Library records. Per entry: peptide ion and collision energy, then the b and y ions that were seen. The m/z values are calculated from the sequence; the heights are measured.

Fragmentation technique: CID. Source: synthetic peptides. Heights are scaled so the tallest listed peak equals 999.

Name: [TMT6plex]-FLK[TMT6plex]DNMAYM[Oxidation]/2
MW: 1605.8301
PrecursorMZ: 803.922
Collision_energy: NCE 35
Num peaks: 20
329.117 60 y2
377.239 20 b1
400.154 20 y3
481.807 480 b4(2+)
490.323 40 b2
538.829 80 b5(2+)
604.349 200 b6(2+)
615.807 10 y8(2+)
639.868 619 b7(2+)
645.237 40 y5
721.399 999 b8(2+)
760.264 20 y6
847.581 30 b3
962.608 210 b4
1076.651 20 b5
1117.522 20 y7
1207.691 30 b6
1230.606 30 y8
1278.728 50 b7
1441.791 20 b8

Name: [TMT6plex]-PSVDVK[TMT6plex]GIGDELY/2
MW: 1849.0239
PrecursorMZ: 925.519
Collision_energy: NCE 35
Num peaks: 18
414.255 30 b2
513.323 30 b3
542.842 80 b6(2+)
571.353 50 b7(2+)
628.350 509 b4
656.405 60 b9(2+)
713.919 999 b10(2+)
727.419 40 b5
766.362 10 y7
778.440 579 b11(2+)
834.982 370 b12(2+)
1084.677 40 b6
1123.620 50 y8
1141.698 20 b7
1222.688 190 y9
1254.782 10 b8
1337.715 40 y10
1436.783 10 y11

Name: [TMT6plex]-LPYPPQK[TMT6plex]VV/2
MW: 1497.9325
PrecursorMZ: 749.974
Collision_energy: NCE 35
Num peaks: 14
343.254 340 b1
440.307 90 b2
448.792 180 y6(2+)
574.413 30 y3
578.850 40 y8(2+)
603.370 180 b3
641.900 120 b7(2+)
691.434 210 b8(2+)
700.423 60 b4
702.471 10 y4
799.524 50 y5
896.577 430 y6
1059.640 40 y7
1156.693 999 y8

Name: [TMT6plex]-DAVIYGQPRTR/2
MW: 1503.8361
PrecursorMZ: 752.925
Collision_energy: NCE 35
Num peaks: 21
276.167 10 y2
345.197 150 b1
416.234 70 b2
495.778 20 y8(2+)
515.303 140 b3
529.320 60 y4
580.830 999 y10(2+)
615.346 60 b9(2+)
628.387 110 b4
657.379 30 y5
665.869 110 b10(2+)
714.401 80 y6
791.450 60 b5
848.472 30 b6
877.464 80 y7
976.530 110 b7
990.548 70 y8
1089.616 20 y9
1160.653 100 y10
1229.684 20 b9
1330.732 50 b10

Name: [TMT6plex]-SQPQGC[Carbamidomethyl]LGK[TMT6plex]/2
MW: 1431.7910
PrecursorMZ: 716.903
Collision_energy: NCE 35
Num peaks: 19
317.202 150 b1
376.276 220 y1
433.297 230 y2
445.261 420 b2
446.250 70 y6(2+)
494.776 50 y7(2+)
542.314 80 b3
546.381 170 y3
558.805 50 y8(2+)
670.372 150 b4
706.412 110 y4
727.394 30 b5
763.433 220 y5
887.424 130 b6
891.492 70 y6
988.545 999 y7
1000.508 90 b7
1057.530 80 b8
1116.603 50 y8

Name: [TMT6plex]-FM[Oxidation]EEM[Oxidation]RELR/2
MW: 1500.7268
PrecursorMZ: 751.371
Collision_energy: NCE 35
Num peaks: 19
288.203 999 y2
377.239 50 b1
417.246 80 y3
489.737 20 y7(2+)
524.274 40 b2
543.252 20 b6(2+)
563.255 20 y8(2+)
573.347 50 y4
607.773 20 b7(2+)
653.317 220 b3
664.315 160 b8(2+)
782.359 360 b4
849.425 200 y6
929.395 50 b5
978.467 20 y7
1085.496 60 b6
1125.503 30 y8
1214.538 939 b7
1327.622 230 b8

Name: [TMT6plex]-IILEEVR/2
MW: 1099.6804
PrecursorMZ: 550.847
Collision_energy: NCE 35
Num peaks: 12
175.119 80 y1
274.187 709 y2
343.254 110 b1
403.230 130 y3
456.338 100 b2
532.273 40 y4
569.422 90 b3
645.357 50 y5
698.465 280 b4
758.441 180 y6
827.508 999 b5
926.576 120 b6

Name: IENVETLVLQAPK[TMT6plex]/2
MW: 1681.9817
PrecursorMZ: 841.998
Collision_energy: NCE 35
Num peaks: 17
376.276 120 y1
442.792 30 y6(2+)
456.245 20 b4
473.328 999 y2
585.288 10 b5
614.379 10 y9(2+)
663.913 20 y10(2+)
672.424 20 y4
785.508 50 y5
799.420 110 b7
898.488 140 b8
1011.572 40 b9
1098.708 30 y8
1139.631 40 b10
1210.668 539 b11
1307.721 30 b12
1326.819 40 y10

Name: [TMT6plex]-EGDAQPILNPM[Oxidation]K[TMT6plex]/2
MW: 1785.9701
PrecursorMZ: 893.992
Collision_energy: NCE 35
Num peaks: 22
359.213 90 b1
376.276 110 y1
416.234 40 b2
523.311 20 y2
529.318 20 y7(2+)
531.261 999 b3
602.298 200 b4
620.364 400 y3
730.357 899 b5
734.407 220 y4
827.410 40 b6
847.491 150 y5
940.494 190 b7
960.575 10 y6
1053.578 330 b8
1057.628 549 y7
1167.621 519 b9
1185.686 60 y8
1256.723 420 y9
1371.750 10 y10
1411.709 20 b11
1428.772 40 y11

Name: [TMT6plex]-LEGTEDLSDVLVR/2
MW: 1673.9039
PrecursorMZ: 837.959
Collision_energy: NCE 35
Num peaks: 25
274.187 10 y2
343.254 150 b1
344.703 20 y6(2+)
387.271 40 y3
472.297 270 b2
486.340 859 y4
529.318 70 b3
601.367 30 y5
602.314 40 y11(2+)
630.366 90 b4
688.399 60 y6
759.409 180 b5
801.483 889 y7
874.436 999 b6
916.510 150 y8
987.520 110 b7
1045.552 70 y9
1074.552 50 b8
1146.600 60 y10
1189.579 859 b9
1203.622 340 y11
1288.647 140 b10
1332.664 190 y12
1401.731 110 b11
1500.799 110 b12

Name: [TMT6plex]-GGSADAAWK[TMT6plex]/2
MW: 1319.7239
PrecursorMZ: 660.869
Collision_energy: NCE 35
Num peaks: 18
287.192 40 b1
344.213 40 b2
376.276 260 y1
431.245 70 b3
489.266 10 y7(2+)
502.282 60 b4
517.777 40 y8(2+)
562.355 230 y2
617.309 999 b5
633.392 160 y3
688.346 110 b6
704.429 869 y4
759.383 230 b7
819.456 80 y5
890.493 50 y6
945.463 150 b8
977.525 30 y7
1034.547 40 y8

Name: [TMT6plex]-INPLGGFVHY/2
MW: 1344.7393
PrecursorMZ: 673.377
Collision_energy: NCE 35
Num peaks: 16
319.140 240 y2
343.254 50 b1
418.208 40 y3
457.297 80 b2
554.350 20 b3
565.277 10 y4
582.840 779 b9(2+)
622.298 30 y5
667.434 20 b4
679.320 10 y6
724.456 50 b5
781.477 160 b6
889.457 50 y8
928.545 320 b7
1003.500 50 y9
1027.614 999 b8